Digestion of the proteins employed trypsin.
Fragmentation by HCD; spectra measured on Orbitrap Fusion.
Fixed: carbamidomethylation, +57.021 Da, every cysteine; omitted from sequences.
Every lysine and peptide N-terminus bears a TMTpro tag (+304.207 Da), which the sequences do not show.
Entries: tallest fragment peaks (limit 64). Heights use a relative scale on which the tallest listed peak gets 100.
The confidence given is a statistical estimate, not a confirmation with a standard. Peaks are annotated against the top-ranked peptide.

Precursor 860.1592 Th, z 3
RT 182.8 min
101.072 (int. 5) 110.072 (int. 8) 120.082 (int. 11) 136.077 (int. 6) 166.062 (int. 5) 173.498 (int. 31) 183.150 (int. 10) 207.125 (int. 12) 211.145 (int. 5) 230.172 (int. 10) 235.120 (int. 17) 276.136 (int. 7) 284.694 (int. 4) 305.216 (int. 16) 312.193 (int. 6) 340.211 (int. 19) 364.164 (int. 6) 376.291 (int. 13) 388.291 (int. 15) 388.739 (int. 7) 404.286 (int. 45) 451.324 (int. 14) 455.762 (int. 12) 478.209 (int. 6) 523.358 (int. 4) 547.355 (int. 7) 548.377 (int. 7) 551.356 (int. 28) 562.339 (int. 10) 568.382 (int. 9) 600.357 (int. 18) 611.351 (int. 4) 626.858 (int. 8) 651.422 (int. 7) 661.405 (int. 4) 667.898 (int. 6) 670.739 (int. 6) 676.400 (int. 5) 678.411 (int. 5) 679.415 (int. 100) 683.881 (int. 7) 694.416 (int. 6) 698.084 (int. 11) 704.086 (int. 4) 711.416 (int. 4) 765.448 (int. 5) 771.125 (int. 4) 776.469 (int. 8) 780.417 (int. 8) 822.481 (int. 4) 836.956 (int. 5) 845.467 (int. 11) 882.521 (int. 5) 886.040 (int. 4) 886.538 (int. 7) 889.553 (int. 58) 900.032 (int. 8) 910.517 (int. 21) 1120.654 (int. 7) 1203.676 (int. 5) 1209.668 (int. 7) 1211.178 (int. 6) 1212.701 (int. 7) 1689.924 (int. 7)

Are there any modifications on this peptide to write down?
None to report.

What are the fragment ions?
y7+ at 780.42, y12+ at 1689.92, y12++ at 845.47, b1+ at 404.29, b2+ at 551.36, b3+ at 679.42, b4+ at 776.47, b5+ at 889.55, b7++ at 562.34, b8++ at 626.86, b9++ at 683.88, b10++ at 900.03, y12-NH3++ at 836.96, b3-H2O+ at 661.41, a1+ at 376.29, a2+ at 523.36, a3+ at 651.42, PL-CO internal at 183.15, PH-CO internal at 207.13, PL internal at 211.15, PH internal at 235.12, FQ internal at 276.14, PLT internal at 312.19, PHE internal at 364.16, PHEN internal at 478.21, NK internal at 547.36, ENK internal at 676.40, PHENK internal at 910.52, imm. Q at 101.07, imm. H at 110.07, imm. F at 120.08, imm. Y at 136.08, cleaved tag at 305.22

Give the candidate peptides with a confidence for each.
VFQPLPHENKPLTLSSY (prob. 0.99)

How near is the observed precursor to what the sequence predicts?
Against the calculated m/z of 860.1557, the error is +4.1 ppm.

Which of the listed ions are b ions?
b1, b2, b3, b4, b5, b7, b8, b9 and b10.

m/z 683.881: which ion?
For m/z 683.881, the assignment is b9++: the first 9 residues (VFQPLPHEN), charge 2+.

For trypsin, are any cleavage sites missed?
The peptide contains none.